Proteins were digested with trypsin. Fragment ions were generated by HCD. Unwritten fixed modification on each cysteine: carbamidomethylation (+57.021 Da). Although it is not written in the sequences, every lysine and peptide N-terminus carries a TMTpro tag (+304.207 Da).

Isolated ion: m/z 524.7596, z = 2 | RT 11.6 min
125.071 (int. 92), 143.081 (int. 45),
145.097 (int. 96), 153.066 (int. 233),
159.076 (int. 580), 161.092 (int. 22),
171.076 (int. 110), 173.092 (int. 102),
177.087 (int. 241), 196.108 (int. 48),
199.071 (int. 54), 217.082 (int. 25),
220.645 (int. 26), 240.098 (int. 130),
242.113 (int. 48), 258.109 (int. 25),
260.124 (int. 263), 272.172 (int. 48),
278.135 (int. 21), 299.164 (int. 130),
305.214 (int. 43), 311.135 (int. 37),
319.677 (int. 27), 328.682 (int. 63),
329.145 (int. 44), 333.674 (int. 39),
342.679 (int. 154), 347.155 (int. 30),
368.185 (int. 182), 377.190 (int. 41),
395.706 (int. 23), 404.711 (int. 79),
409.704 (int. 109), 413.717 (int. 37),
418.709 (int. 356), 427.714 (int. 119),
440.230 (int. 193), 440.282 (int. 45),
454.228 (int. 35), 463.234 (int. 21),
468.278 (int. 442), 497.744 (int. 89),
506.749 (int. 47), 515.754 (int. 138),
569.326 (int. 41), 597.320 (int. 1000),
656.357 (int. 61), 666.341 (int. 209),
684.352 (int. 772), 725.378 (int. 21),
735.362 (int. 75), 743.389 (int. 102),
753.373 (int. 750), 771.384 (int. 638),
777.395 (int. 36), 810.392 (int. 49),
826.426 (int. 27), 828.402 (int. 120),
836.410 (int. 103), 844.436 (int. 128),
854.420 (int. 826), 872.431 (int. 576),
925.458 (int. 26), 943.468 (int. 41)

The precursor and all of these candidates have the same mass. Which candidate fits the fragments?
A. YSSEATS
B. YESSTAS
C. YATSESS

Answer: B
The number of matched b and y ions is 4 for A, 8 for B and 2 for C.

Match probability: 99%
Annotation:
internal TA-CO	145.097
y2-H2O	159.076
internal TA	173.092
y2	177.087
internal ES-H2O	199.071
internal ES	217.082
y3-H2O	260.124
y3	278.135
tag ion	305.214
y4-H2O	347.155
a1	440.282
b1	468.278
precursor-H2O(2+)	515.754
a2	569.326
b2	597.320
a3	656.357
b3-H2O	666.341
b3	684.352
a4	743.389
b4-H2O	753.373
b4	771.384
a5	844.436
b5-H2O	854.420
b5	872.431
b6-H2O	925.458
b6	943.468